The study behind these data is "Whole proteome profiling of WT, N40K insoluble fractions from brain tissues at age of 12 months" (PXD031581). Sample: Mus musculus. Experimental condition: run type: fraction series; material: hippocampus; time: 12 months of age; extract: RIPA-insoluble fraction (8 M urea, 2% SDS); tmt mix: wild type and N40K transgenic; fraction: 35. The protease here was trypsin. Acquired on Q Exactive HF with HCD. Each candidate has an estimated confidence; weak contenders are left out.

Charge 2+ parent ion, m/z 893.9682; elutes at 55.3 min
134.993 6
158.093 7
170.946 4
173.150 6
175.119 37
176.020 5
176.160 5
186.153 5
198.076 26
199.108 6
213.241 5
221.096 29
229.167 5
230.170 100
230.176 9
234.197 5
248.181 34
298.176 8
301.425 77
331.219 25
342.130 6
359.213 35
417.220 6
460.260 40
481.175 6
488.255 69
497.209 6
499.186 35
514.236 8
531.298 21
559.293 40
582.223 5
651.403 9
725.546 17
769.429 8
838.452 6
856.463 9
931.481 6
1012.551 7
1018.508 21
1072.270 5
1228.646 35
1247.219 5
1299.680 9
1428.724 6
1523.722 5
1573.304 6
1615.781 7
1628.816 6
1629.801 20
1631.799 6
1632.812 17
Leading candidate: [TMT6plex]-EEAPISVGMLNGGQR (0.99)
Explained intensity: 56%
Bond coverage: 8 of 14
From protein: Triacylglycerol hydrolase DDHD2 (Ddhd2, Q80Y98)
Position in protein: 632-646
Neutral mass: 1785.922 Da
Fragment assignments: 175.119 y1, 417.220 y4, 931.481 y9, 1018.508 y10, 1228.646 y12, 1299.680 y13, 1428.724 y14, 359.213 b1, 488.255 b2, 559.293 b3, 769.429 b5, 856.463 b6, 1012.551 b8, 158.093 y1-NH3, 514.236 y5-NH3, 838.452 b6-H2O, 331.219 a1, 460.260 a2, 531.298 a3, 298.176 internal PIS, 230.170 cleaved tag